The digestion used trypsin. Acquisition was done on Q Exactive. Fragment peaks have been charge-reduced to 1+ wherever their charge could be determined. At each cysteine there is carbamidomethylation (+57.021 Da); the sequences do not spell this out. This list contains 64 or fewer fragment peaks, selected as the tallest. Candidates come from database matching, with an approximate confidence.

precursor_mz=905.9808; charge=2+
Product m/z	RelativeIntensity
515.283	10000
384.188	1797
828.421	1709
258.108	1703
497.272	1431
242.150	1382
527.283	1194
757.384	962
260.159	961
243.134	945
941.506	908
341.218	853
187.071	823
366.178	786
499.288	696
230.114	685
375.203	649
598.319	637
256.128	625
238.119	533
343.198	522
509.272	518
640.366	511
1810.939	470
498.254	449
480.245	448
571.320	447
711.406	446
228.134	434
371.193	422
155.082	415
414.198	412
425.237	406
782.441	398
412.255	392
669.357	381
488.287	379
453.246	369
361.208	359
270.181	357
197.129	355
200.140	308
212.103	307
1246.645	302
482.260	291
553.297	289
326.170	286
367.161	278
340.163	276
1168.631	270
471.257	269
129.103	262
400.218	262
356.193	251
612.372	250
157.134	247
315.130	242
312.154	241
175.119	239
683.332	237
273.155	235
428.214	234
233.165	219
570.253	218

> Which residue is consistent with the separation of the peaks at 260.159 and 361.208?
Here the gap is 101.049, a match for threonine (T) with its residue mass of 101.048.

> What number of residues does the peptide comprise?
19 residues in total.

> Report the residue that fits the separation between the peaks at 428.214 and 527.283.
Between the peaks lies a gap of 99.069, matching valine (V), for which the residue mass is 99.068.

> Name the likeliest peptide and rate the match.
GEAIGVIAAQSIGEPGTQL, probability 0.99

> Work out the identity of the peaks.
155.082 (internal PG); 187.071 (b2); 230.114 (a3); 238.119 (internal PGT-H2O); 242.150 (y2-H2O); 243.134 (y2-NH3); 256.128 (internal PGT); 258.108 (b3); 260.159 (y2); 270.181 (internal IGV); 341.218 (internal AIGV); 343.198 (y3-H2O); 361.208 (y3); 371.193 (b4); 384.188 (internal PGTQ); 400.218 (y4-H2O); 428.214 (b5); 497.272 (y5-H2O); 498.254 (y5-NH3); 499.288 (a6); 509.272 (b6-H2O); 515.283 (y5); 527.283 (b6); 612.372 (a7); 640.366 (b7); 683.332 (y7-H2O); 711.406 (b8); 782.441 (b9)

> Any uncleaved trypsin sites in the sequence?
None present.

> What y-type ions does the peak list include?
y2, y3 and y5.